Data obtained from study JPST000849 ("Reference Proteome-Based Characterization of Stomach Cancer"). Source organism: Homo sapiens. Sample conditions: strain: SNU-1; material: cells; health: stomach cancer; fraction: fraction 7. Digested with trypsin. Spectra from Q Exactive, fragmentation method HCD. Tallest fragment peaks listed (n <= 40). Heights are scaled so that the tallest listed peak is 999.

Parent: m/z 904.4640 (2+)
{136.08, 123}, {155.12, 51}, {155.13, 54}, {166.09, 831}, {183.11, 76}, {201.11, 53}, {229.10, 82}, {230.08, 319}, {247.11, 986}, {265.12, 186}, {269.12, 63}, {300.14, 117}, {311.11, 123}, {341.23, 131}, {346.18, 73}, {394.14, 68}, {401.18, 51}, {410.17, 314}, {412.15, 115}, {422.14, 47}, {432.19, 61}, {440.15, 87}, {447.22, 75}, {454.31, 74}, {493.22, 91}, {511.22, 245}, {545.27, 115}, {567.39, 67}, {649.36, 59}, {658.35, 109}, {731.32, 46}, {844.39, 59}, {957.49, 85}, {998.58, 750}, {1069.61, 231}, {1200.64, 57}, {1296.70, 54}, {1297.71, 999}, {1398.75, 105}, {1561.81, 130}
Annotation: y_1 (155.13) | y_3 (341.23) | y_4 (454.31) | y_5 (567.39) | y_9 (998.58) | y_10 (1069.61) | y_12 (1297.71) | y_12++ (649.36) | y_13 (1398.75) | y_14 (1561.81) | b_2 (247.11) | b_3 (410.17) | b_4 (511.22) | b_2-CH4SO (183.11) | b_2-H2O (229.10) | b_3-CH4SO (346.18) | b_4-CH4SO (447.22) | b_4-H2O (493.22) | internal-YT (265.12) | internal-PGN (269.12) | internal-PMA (300.14) | internal-M(+15.99)Y (311.11) | internal-M(+15.99)YT-H2O (394.14) | internal-M(+15.99)YT (412.15) | internal-PGNY (432.19) | internal-PGNYL (545.27) | internal-PGNYLI (658.35) | imm(Y) (136.08)
Peptide call: VM(+15.99)YTPMAPGNYLISVK(+8.01)
Posterior probability: 99%
Elemental formula: C76[13C]6H130N16[15N]2O23S2; Precursor error: -0.3 ppm; Intensity explained: 76%; Bond coverage: 9 of 15; From protein: Filamin-B (FLNB, O75369); Neutral mass: 1806.913 Da